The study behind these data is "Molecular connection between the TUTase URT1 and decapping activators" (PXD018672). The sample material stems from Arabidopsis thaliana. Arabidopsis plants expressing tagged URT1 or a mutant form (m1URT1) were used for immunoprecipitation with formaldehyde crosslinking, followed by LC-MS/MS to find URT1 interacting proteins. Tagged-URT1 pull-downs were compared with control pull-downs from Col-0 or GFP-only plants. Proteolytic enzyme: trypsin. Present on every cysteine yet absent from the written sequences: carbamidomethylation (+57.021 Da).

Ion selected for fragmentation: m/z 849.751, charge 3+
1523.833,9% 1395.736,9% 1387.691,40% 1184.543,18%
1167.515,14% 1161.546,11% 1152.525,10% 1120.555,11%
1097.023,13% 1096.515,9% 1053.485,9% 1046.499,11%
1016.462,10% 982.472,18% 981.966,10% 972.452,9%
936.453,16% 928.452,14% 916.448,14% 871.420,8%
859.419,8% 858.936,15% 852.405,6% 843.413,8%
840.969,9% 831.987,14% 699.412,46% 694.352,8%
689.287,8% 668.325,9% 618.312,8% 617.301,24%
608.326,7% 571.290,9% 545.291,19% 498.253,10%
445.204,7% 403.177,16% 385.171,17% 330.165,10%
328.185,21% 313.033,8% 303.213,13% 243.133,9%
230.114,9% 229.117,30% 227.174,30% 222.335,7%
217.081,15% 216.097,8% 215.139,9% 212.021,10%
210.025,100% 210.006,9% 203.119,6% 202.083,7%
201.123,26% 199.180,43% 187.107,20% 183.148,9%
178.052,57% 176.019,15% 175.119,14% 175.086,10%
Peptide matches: {"LLETQMDGSGKPQSFNDPSNILR": "fairly high, 90%"}
Modifications: none | Theoretical neutral mass: 2546.2435 Da | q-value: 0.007 | Observed mass: 2546.231 Da | Stretches of unproven order: T4-Q5, G8-K11, P12-D17, P18-L22
Interpreted peaks: 699.412: y6, 199.180: a2, 1387.691: y12, 227.174: b2, 982.472: y18^2+i, 858.936: y16^2, 175.119: y1, 916.448: y17^2, 1097.023: y20^2+i, 981.966: y18^2, 1152.525: y21-NH3^2, 1096.515: y20^2, 689.287: int. PQSFND, 694.352: y12^2, 202.083: int. GSG